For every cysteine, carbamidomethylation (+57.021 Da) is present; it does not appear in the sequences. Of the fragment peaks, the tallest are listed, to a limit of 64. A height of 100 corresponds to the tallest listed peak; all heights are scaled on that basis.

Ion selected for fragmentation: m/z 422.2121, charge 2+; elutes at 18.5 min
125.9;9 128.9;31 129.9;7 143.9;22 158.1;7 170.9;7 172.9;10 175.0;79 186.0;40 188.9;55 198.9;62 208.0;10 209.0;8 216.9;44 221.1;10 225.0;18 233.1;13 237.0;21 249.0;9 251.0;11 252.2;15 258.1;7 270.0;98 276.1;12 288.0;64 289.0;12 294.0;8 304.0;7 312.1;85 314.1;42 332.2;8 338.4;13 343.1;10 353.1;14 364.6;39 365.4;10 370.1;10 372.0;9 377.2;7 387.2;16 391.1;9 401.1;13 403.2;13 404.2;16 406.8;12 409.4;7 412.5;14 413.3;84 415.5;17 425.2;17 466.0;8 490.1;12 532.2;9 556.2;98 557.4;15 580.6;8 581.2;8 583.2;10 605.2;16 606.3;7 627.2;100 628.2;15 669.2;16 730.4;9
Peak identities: 175.0 [y1], 312.1 [y2], 425.2 [y3], 556.2 [y4], 627.2 [y5], 314.1 [y5^2], 364.6 [y6^2], 216.9 [b2], 288.0 [b3], 532.2 [b5], 669.2 [b6], 158.1 [y1-17], 294.0 [y2-18], 198.9 [b2-18], 270.0 [b3-18], 401.1 [b4-18], 188.9 [a2], 413.3 [precursor-18^2], 557.4 [y4 13C], 628.2 [y5 13C]
First choice: DTAMLHR
Confidence: 99%
Modified residues: none
Calculated mass: 842.4069 Da
Error: +3.3 ppm
Explained intensity: 64%
Backbone bonds with an ion: 6 of 6
Organism: Escherichia coli

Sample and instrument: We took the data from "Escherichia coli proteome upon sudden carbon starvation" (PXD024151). Sample origin: Escherichia coli. Conditions of this sample: material: cells. The proteins underwent trypsin digestion. Acquisition details: instrument LTQ Orbitrap Elite, fragmentation CID. The fragment scans are low resolution (about ±0.5 m/z).